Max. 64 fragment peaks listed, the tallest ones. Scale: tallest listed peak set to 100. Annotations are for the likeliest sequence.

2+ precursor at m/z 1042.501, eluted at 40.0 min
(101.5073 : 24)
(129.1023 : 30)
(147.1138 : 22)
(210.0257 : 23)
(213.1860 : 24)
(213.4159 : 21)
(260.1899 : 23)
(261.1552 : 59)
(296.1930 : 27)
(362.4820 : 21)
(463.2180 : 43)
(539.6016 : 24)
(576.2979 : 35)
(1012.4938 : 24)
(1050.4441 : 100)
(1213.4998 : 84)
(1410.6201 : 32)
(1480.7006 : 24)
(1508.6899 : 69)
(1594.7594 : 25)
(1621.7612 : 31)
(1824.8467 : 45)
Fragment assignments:
y1-H2O: 129.1023
y1: 147.1138
y2: 261.1552
y4: 463.2180
y5: 576.2979
b9: 1050.4441
b10: 1213.4998
a13: 1480.7006
b13: 1508.6899
b14: 1621.7612
Call: RFSESENAEYPVVISDNK - 90%
Molecular formula: C90H138N24O33 | Calculated mass: 2082.9858 Da | Share of listed intensity explained: 61%

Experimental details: The protease here was trypsin. Tandem mass spectra were obtained on Q Exactive by means of HCD fragmentation.